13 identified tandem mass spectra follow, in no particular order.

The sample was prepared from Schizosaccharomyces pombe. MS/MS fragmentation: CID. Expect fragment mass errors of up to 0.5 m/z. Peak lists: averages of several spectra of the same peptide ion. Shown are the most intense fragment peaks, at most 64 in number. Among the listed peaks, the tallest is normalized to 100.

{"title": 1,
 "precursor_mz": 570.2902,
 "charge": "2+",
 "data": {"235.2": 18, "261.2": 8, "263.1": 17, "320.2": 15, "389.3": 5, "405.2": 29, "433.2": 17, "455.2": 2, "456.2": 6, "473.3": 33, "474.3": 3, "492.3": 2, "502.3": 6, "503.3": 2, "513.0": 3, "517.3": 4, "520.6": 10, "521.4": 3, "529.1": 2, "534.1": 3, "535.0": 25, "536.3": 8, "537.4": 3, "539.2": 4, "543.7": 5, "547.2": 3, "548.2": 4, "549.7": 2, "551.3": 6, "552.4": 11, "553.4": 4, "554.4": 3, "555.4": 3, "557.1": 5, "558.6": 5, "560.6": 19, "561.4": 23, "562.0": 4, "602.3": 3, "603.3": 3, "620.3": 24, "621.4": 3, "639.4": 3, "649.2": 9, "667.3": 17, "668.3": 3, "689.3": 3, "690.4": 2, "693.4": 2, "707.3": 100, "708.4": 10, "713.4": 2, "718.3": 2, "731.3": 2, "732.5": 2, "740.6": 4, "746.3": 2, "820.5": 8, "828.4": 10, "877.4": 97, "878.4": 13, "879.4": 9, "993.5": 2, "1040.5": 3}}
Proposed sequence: VYGISFPDNK
P(correct): 99%
Other contenders: none close
Calculated mass: 1138.5659 Da | Order not fixed by the main ion series: P7-D8
Peak identities: a2 = 235.2; y2 = 261.2; b2 = 263.1; b3 = 320.2; a4 = 405.2; b4 = 433.2; y4-H2O = 455.2; y4-NH3 = 456.2; y4 = 473.3; y4 13C = 474.3; a5 = 492.3; b5-H2O = 502.3; b5-H2O 13C = 503.3; y9++ = 520.6; p-H2O++ = 561.4; y5-H2O = 602.3; y5 = 620.3; y5 13C = 621.4; b6 = 667.3; b6 13C = 668.3; y6-H2O = 689.3; y6 = 707.3; y6 13C = 708.4; b7-H2O = 746.3; y7 = 820.5; y8 = 877.4; y8 13C = 878.4; b9 = 993.5; y9 = 1040.5

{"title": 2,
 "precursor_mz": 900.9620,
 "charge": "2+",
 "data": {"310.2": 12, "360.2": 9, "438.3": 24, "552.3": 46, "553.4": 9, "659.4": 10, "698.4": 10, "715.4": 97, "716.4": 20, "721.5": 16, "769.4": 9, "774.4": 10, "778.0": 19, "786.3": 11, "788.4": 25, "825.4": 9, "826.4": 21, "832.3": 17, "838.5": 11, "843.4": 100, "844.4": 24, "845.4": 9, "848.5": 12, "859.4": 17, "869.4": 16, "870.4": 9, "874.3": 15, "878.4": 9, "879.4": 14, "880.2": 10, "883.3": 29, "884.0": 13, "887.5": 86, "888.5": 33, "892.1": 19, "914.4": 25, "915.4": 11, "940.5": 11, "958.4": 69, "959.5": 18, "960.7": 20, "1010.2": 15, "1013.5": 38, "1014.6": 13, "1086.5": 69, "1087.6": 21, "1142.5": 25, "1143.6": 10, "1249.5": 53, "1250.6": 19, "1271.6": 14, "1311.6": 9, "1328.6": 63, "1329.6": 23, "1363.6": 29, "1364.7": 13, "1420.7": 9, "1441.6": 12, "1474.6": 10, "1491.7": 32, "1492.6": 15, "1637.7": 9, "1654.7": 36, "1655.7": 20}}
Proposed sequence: VFLIGEEVAQYNGAYK
P(correct): 99%
Other contenders: none close
Calculated mass: 1799.9094 Da | Order not fixed by the main ion series: V1-F2
Peak identities: y2 = 310.2; b3 = 360.2; y4 = 438.3; y5 = 552.3; y5 13C = 553.4; b6 = 659.4; y6 = 715.4; y6 13C = 716.4; y13++ = 721.5; y14++ = 778.0; b7 = 788.4; y7-H2O = 825.4; y7-NH3 = 826.4; y7 = 843.4; y7 13C = 844.4; b8-H2O = 869.4; b8-H2O 13C = 870.4; b8 = 887.5; b8 13C = 888.5; p-H2O++ = 892.1; y8 = 914.4; y8 13C = 915.4; b9-H2O = 940.5; b9 = 958.4; b9 13C = 959.5; y9 = 1013.5; y9 13C = 1014.6; b10 = 1086.5; b10 13C = 1087.6; y10 = 1142.5; y10 13C = 1143.6; b11 = 1249.5; b11 13C = 1250.6; y11 = 1271.6; y12-NH3 = 1311.6; y12 = 1328.6; y12 13C = 1329.6; b12 = 1363.6; b12 13C = 1364.7; b13 = 1420.7; y13 = 1441.6; b14-NH3 = 1474.6; b14 = 1491.7; b14 13C = 1492.6; b15-NH3 = 1637.7; b15 = 1654.7; b15 13C = 1655.7

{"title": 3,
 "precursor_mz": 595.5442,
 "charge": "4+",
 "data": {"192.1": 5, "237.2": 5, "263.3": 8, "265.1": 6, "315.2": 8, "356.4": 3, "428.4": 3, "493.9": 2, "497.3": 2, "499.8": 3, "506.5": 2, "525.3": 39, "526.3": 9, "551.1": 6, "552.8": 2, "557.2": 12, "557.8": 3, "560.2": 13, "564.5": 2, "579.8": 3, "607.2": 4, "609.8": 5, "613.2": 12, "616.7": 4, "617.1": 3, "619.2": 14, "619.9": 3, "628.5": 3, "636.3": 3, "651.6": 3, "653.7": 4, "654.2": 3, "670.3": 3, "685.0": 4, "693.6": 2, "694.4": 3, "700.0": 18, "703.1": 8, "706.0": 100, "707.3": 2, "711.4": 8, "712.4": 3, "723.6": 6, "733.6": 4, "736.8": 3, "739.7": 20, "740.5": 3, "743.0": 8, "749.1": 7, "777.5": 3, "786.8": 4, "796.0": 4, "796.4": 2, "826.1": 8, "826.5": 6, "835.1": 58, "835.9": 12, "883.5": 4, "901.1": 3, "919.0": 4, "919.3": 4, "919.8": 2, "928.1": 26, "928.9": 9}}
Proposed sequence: YTGVC(cam)HTDLHALQGDWPLPAK
P(correct): 99%
Other contenders: none close
Calculated mass: 2378.1478 Da | Order not fixed by the main ion series: Y1-T2, G3-Q13, P19-K21
Peak identities: a2 = 237.2; y5++ = 263.3; b2 = 265.1; y3 = 315.2; y4 = 428.4; y5 = 525.3; y5 13C = 526.3; b15+++ = 557.2; b16+++ or b11-H2O++ = 619.2; y6-NH3 = 694.4; y19-H2O+++ or y19-NH3+++ = 700.0; y19+++ = 706.0; y6 = 711.4; y6 13C = 712.4; b15-H2O++ = 826.1; y7 = 826.5; b15++ = 835.1; y8 = 883.5; b16++ = 928.1

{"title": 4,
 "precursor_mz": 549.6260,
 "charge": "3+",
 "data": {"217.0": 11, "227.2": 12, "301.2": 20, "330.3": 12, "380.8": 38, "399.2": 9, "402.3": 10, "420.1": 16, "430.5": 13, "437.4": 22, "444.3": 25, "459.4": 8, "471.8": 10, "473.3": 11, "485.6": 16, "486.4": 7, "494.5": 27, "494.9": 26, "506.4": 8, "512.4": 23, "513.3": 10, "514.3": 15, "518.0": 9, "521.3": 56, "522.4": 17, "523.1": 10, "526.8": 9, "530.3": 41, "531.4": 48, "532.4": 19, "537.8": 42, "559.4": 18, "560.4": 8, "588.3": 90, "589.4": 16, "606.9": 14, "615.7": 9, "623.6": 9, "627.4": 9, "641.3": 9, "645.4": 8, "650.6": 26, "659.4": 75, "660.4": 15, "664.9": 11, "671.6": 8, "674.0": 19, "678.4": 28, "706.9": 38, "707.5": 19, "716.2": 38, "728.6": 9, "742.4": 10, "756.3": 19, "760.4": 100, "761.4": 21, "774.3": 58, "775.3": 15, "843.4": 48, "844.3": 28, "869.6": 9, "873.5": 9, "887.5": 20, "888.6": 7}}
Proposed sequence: TDISLPFITADATGPK
P(correct): 99%
Other contenders: none close
Calculated mass: 1645.8563 Da | Order not fixed by the main ion series: T1-D2, I3-L5, G14-K16
Peak identities: b2 = 217.0; y2-NH3 = 227.2; y3 = 301.2; y7++ or b3 = 330.3; y8++ = 380.8; b4-H2O = 399.2; y4 = 402.3; y9++ = 437.4; b8++ = 444.3; y5 = 473.3; b9++ = 494.9; b10-H2O++ = 521.3; b5 or b10++ = 530.3; y11++ = 559.4; y6 = 588.3; y6 13C = 589.4; b12++ = 623.6; b6 = 627.4; y7-H2O = 641.3; y7 or y13++ = 659.4; b13++ = 674.0; y14++ = 716.2; y8 = 760.4; y8 13C = 761.4; b7 = 774.3; b7 13C = 775.3; y9 = 873.5; b8 = 887.5; b8 13C = 888.6

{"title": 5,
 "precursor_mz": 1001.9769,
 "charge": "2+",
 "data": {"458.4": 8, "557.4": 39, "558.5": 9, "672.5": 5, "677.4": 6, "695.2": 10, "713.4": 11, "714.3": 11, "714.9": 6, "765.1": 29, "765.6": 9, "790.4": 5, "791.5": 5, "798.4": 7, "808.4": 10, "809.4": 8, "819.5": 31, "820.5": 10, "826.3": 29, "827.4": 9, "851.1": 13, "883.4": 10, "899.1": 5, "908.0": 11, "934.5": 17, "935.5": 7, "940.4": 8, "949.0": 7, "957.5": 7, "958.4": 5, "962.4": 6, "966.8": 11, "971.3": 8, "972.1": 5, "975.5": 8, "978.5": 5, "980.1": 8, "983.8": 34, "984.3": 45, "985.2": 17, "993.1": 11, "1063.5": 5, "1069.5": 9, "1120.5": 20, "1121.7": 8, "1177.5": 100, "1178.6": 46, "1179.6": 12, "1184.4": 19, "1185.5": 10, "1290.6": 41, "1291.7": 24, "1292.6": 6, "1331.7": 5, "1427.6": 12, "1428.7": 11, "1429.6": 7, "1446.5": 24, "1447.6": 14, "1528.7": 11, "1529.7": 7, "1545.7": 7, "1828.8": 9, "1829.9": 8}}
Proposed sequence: STNGDTHLGGEDFDVALVR
P(correct): 99%
Other contenders: none close
Calculated mass: 2001.9392 Da | Order not fixed by the main ion series: S1-T2, G4-D5, A16-V18
Peak identities: y4 = 458.4; y5 = 557.4; y5 13C = 558.5; y6 = 672.5; b7-H2O = 695.2; b7 = 713.4; y13++ = 714.3; y14++ = 765.1; a8 = 798.4; b8-H2O = 808.4; y7 = 819.5; y7 13C = 820.5; b8 = 826.3; b8 13C = 827.4; y16++ = 851.1; b9 = 883.4; y17-H2O++ = 899.1; y17++ = 908.0; y8 = 934.5; y8 13C = 935.5; b10 = 940.4; p-H2O++ = 993.1; y9 = 1063.5; b11 = 1069.5; y10 = 1120.5; y10 13C = 1121.7; y11 = 1177.5; y11 13C = 1178.6; b12 = 1184.4; b12 13C = 1185.5; y12 = 1290.6; y12 13C = 1291.7; y13 = 1427.6; y13 13C = 1428.7; b14 = 1446.5; b14 13C = 1447.6; y14 = 1528.7; y14 13C = 1529.7; b15 = 1545.7; b18 = 1828.8; b18 13C = 1829.9

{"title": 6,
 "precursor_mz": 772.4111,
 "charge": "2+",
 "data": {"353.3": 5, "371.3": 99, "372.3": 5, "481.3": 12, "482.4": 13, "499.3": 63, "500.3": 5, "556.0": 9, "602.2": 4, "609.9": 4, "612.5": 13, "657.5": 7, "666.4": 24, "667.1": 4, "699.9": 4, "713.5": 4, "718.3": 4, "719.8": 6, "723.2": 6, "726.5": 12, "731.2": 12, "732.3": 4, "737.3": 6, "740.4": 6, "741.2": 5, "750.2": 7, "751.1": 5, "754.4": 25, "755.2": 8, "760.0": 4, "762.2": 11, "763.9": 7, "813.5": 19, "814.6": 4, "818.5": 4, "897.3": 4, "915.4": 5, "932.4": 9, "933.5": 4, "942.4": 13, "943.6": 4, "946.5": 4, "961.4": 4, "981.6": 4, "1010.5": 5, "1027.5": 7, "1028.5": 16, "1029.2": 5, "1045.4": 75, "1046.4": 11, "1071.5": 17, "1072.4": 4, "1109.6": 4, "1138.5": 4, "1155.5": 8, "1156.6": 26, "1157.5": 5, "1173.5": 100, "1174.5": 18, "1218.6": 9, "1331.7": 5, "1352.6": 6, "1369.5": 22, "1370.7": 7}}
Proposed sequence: VILM(ox)EESNIQPVR
P(correct): 99%
Other contenders: none close
Calculated mass: 1542.8076 Da | Order not fixed by the main ion series: V1-I2, P11-V12
Peak identities: y3-H2O = 353.3; y3 = 371.3; y3 13C = 372.3; y4-H2O = 481.3; y4 = 499.3; y4 13C = 500.3; b5 = 602.2; y10++ = 609.9; y5 = 612.5; y11++ = 666.4; y6 = 726.5; b6 = 731.2; b6 13C = 732.3; y7 = 813.5; y7 13C = 814.6; b7 = 818.5; b8-NH3 = 915.4; b8 = 932.4; b8 13C = 933.5; y8 = 942.4; y8 13C = 943.6; b9-H2O = 1027.5; b9-NH3 = 1028.5; b9 = 1045.4; b9 13C = 1046.4; y9 = 1071.5; y9 13C = 1072.4; b10-H2O = 1155.5; b10-NH3 = 1156.6; b10-NH3 13C = 1157.5; b10 = 1173.5; b10 13C = 1174.5; y10 = 1218.6; y11 = 1331.7; b12-NH3 = 1352.6; b12 = 1369.5; b12 13C = 1370.7

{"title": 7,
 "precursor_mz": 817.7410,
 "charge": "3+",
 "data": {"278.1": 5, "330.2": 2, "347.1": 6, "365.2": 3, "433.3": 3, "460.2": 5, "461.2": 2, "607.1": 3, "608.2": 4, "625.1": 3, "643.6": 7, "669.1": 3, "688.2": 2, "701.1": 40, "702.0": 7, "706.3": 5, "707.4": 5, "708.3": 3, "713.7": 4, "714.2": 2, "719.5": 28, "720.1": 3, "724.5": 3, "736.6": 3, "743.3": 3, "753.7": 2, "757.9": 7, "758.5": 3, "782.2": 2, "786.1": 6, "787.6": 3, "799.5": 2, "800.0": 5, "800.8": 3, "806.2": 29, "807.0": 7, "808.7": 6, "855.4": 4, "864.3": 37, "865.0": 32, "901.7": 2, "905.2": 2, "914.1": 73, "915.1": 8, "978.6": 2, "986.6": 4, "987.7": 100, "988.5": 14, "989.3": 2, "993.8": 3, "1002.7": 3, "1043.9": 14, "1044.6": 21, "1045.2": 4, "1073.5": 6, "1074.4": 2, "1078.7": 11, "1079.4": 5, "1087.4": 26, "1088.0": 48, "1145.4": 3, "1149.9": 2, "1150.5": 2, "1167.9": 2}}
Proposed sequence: YNSLFVVNIDNVSSQQMHTVR
P(correct): 99%
Other contenders: none close
Calculated mass: 2450.2012 Da | Order not fixed by the main ion series: Y1-N2, V7-I9, D10-V12, S14-R21
Peak identities: b2 = 278.1; b3-H2O = 347.1; b3 = 365.2; y12++ = 701.1; y19-H2O+++ = 719.5; y15++ = 864.3; y16++ = 914.1; y8 = 986.6; y17++ = 987.7; y18++ = 1043.9; y9 = 1073.5; y9 13C = 1074.4; y19-H2O++ = 1078.7; y19++ = 1088.0

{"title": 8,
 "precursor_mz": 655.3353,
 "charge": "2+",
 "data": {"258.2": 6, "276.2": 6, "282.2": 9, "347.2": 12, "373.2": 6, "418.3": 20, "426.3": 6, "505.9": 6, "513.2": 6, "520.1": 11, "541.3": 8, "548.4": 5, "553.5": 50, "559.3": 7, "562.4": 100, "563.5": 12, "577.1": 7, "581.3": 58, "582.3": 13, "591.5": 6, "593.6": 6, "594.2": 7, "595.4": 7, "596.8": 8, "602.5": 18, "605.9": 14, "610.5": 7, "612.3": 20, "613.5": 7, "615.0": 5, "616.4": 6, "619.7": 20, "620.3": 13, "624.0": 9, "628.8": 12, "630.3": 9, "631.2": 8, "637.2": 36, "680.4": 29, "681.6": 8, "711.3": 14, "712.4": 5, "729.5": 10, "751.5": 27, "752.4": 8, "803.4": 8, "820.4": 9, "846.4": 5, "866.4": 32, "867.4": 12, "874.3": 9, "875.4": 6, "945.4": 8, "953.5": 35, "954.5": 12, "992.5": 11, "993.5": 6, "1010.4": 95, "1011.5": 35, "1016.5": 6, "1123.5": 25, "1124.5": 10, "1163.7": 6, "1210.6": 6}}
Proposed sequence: VSIGSDAVYAAEK
P(correct): 99%
Other contenders: none close
Calculated mass: 1308.6561 Da | Order not fixed by the main ion series: none
Peak identities: y2-H2O = 258.2; y2 = 276.2; b3-H2O = 282.2; y3 = 347.2; y4 = 418.3; b5-H2O = 426.3; y10++ = 505.9; b6-H2O = 541.3; y11-H2O++ = 553.5; b6 = 559.3; y11++ = 562.4; y5 = 581.3; y5 13C = 582.3; y12-H2O++ = 596.8; y12++ = 605.9; b7-H2O = 612.3; b7 = 630.3; y6 = 680.4; y6 13C = 681.6; b8-H2O = 711.3; b8 = 729.5; y7 = 751.5; y7 13C = 752.4; y8 = 866.4; y8 13C = 867.4; b10-H2O = 945.4; y9 = 953.5; y9 13C = 954.5; y10-H2O = 992.5; y10 = 1010.4; y10 13C = 1011.5; b11-H2O = 1016.5; y11 = 1123.5; y11 13C = 1124.5; b12 = 1163.7; y12 = 1210.6

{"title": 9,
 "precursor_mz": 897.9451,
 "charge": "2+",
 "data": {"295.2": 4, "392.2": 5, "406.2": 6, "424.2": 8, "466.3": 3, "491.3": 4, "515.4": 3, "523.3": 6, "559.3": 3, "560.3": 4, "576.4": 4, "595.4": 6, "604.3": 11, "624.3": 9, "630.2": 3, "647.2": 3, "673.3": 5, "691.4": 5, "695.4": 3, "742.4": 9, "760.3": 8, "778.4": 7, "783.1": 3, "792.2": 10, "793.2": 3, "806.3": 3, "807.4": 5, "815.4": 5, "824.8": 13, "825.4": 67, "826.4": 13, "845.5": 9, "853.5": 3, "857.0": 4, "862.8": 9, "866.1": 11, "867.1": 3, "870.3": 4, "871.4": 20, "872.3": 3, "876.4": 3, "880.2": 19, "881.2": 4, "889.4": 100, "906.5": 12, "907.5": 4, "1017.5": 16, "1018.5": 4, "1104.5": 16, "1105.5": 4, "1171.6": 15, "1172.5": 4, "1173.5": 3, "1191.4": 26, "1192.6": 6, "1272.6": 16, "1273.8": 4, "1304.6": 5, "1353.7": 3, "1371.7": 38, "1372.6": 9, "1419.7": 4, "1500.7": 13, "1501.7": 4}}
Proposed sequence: VLYDISSKPPATVEM(ox)E
P(correct): 99%
Other contenders: none close
Calculated mass: 1793.8757 Da | Order not fixed by the main ion series: V1-Y3, M15-E16
Peak identities: y2 = 295.2; y3-H2O = 406.2; y3 = 424.2; b4 = 491.3; y4 = 523.3; a5 = 576.4; b5 = 604.3; y5 = 624.3; b6-H2O = 673.3; b6 = 691.4; y6 = 695.4; b7-H2O = 760.3; b7 = 778.4; y7 or y14++ = 792.2; y8-H2O = 871.4; y8-H2O 13C = 872.3; y8 = 889.4; b8 = 906.5; b8 13C = 907.5; y9 = 1017.5; y9 13C = 1018.5; y10 = 1104.5; y10 13C = 1105.5; b11 = 1171.6; b11 13C = 1172.5; y11 = 1191.4; y11 13C = 1192.6; b12 = 1272.6; y12 = 1304.6; b13-H2O = 1353.7; b13 = 1371.7; b13 13C = 1372.6; y13 = 1419.7; b14 = 1500.7; b14 13C = 1501.7

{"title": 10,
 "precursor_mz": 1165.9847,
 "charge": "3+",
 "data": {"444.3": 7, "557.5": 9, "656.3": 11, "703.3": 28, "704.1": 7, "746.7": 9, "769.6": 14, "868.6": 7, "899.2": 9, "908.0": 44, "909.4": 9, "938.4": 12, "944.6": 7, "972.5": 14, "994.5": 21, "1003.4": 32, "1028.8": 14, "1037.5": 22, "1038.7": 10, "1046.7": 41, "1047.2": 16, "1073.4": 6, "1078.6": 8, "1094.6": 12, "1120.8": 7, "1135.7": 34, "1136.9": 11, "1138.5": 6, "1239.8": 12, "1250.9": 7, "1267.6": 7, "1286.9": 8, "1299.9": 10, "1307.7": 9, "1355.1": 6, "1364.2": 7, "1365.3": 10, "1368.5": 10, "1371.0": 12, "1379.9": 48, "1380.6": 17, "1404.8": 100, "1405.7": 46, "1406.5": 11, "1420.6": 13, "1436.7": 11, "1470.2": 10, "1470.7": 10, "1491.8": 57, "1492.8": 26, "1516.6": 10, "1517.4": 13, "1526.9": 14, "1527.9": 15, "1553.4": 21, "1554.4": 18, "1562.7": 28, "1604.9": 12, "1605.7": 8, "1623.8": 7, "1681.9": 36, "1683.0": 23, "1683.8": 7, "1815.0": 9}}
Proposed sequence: TLSYC(cam)LPAIVHINAQPLLSPGDGPIVLVLAPTR
P(correct): 99%
Other contenders: none close
Calculated mass: 3494.9323 Da | Order not fixed by the main ion series: T1-Y4, P7-A14, P16-L17, P24-I25, P31-R33
Peak identities: y4 = 444.3; y6 = 656.3; y15++ = 746.7; y7 = 769.6; y8 = 868.6; y18-H2O++ = 899.2; y18++ = 908.0; y19++ = 972.5; b18-NH3++ or b18-H2O++ = 994.5; b18++ = 1003.4; b19-H2O++ = 1037.5; b19++ = 1046.7; y10 = 1078.6; y11 = 1135.7; y12 = 1250.9; y25-H2O++ = 1286.9; y13 = 1307.7; b26-H2O++ = 1355.1; b26++ = 1364.2; y27-H2O++ = 1371.0; y27++ = 1379.9; y14 = 1404.8; y14 13C = 1405.7; b27++ = 1420.6; y28++ = 1436.7; b28++ = 1470.7; y15 = 1491.8; y15 13C = 1492.8; y29++ = 1516.6; b29++ = 1526.9; b30-H2O++ = 1553.4; b30++ = 1562.7; y16 = 1604.9; b15 = 1681.9; b15 13C = 1683.0; y18 = 1815.0

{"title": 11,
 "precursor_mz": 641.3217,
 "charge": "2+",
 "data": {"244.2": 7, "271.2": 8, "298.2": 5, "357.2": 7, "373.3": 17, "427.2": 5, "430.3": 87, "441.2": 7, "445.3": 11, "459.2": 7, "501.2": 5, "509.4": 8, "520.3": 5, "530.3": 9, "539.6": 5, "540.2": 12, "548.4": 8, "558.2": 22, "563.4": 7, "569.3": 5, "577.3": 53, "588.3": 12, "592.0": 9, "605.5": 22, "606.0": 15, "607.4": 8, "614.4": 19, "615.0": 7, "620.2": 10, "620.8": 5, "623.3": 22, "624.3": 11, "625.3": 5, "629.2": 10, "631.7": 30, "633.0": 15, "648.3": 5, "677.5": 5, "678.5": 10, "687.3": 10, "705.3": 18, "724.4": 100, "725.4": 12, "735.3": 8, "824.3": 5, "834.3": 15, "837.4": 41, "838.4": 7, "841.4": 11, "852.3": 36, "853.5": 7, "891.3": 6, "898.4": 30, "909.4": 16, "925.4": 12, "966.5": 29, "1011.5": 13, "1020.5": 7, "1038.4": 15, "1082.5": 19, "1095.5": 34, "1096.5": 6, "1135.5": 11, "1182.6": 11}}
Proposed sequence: VSEEIFFGPEK
P(correct): 99%
Other contenders: none close
Calculated mass: 1280.6289 Da | Order not fixed by the main ion series: P9-E10
Peak identities: b3-H2O = 298.2; y3 = 373.3; b4-H2O = 427.2; y4 = 430.3; b4 = 445.3; b5-H2O = 540.2; y9++ = 548.4; b5 = 558.2; y5 = 577.3; y10++ = 592.0; b6-H2O = 687.3; b6 = 705.3; y6 = 724.4; y6 13C = 725.4; a7 = 824.3; b7-H2O = 834.3; y7 = 837.4; y7 13C = 838.4; b7 = 852.3; b8-H2O = 891.3; b8 = 909.4; y8 = 966.5; y9 = 1095.5; y9 13C = 1096.5; b10 = 1135.5; y10 = 1182.6

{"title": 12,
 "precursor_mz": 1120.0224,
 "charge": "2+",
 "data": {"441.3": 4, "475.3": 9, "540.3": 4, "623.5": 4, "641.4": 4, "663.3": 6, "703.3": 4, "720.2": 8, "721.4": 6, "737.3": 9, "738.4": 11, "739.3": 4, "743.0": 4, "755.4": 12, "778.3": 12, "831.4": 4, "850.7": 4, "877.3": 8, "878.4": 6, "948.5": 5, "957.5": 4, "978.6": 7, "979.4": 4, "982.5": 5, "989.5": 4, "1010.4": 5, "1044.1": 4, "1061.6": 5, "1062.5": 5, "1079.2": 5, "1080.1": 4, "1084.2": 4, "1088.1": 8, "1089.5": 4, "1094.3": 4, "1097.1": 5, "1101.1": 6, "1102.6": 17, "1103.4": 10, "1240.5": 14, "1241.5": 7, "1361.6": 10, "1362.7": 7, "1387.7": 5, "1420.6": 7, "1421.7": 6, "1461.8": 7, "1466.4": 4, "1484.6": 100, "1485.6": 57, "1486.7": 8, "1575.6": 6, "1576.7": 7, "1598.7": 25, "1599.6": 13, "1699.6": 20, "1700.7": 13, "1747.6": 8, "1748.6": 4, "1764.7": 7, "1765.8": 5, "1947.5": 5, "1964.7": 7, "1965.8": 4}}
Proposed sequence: YYNVTNPFDFM(ox)ENISLAGK
P(correct): 99%
Other contenders: none close
Calculated mass: 2238.0303 Da | Order not fixed by the main ion series: Y1-N3, D9-F10, E12-I14, S15-L16, A17-K19
Peak identities: b3 = 441.3; y5 = 475.3; b4 = 540.3; b5 = 641.4; b6-H2O = 737.3; b6-NH3 = 738.4; b6-NH3 13C = 739.3; y13++ = 743.0; b6 = 755.4; y8 = 831.4; y9 = 978.6; y9 13C = 979.4; b8-NH3 = 982.5; y11 = 1240.5; y11 13C = 1241.5; y12 = 1387.7; y13 = 1484.6; y13 13C = 1485.6; y14 = 1598.7; y14 13C = 1599.6; y15 = 1699.6; y15 13C = 1700.7; b14-NH3 = 1747.6; b14-NH3 13C = 1748.6; b14 = 1764.7; b14 13C = 1765.8; b16 = 1964.7; b16 13C = 1965.8

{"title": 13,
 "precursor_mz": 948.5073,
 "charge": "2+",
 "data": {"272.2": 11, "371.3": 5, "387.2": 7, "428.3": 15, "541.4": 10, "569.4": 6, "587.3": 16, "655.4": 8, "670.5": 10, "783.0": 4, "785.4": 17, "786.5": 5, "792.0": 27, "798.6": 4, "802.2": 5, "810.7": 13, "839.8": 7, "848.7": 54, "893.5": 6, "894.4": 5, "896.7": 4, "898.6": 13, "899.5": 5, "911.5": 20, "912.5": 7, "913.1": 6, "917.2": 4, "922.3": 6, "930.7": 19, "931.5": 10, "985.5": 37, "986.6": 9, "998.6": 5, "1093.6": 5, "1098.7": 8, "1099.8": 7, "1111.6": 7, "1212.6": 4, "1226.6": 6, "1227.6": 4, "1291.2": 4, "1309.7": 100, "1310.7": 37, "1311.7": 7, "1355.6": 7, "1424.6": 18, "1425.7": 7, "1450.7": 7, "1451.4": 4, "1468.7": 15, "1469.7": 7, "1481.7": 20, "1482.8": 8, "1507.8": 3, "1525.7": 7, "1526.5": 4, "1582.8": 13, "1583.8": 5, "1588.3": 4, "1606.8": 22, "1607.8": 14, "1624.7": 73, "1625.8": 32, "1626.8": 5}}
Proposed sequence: TVITGDPNLSLDELGVPR
P(correct): 99%
Other contenders: none close
Calculated mass: 1895.0000 Da | Order not fixed by the main ion series: T1-V2, P17-R18
Peak identities: y2 = 272.2; y3 = 371.3; a4 = 387.2; y4 = 428.3; y5 = 541.4; b6-H2O = 569.4; b6 = 587.3; y12++ = 655.4; y6 = 670.5; y7 = 785.4; y7 13C = 786.5; y15++ = 792.0; y16++ = 848.7; b9-H2O = 893.5; y8 = 898.6; y8 13C = 899.5; b9 = 911.5; b9 13C = 912.5; y9 = 985.5; y9 13C = 986.6; b10 = 998.6; b11-H2O = 1093.6; y10 = 1098.7; y10 13C = 1099.8; b11 = 1111.6; y11 = 1212.6; b12 = 1226.6; b12 13C = 1227.6; y12 = 1309.7; y12 13C = 1310.7; b13 = 1355.6; y13 = 1424.6; y13 13C = 1425.7; b14-H2O = 1450.7; b14 = 1468.7; b14 13C = 1469.7; y14 = 1481.7; y14 13C = 1482.8; b15-H2O = 1507.8; b15 = 1525.7; b15 13C = 1526.5; y15 = 1582.8; y15 13C = 1583.8; b16-H2O = 1606.8; b16 = 1624.7; b16 13C = 1625.8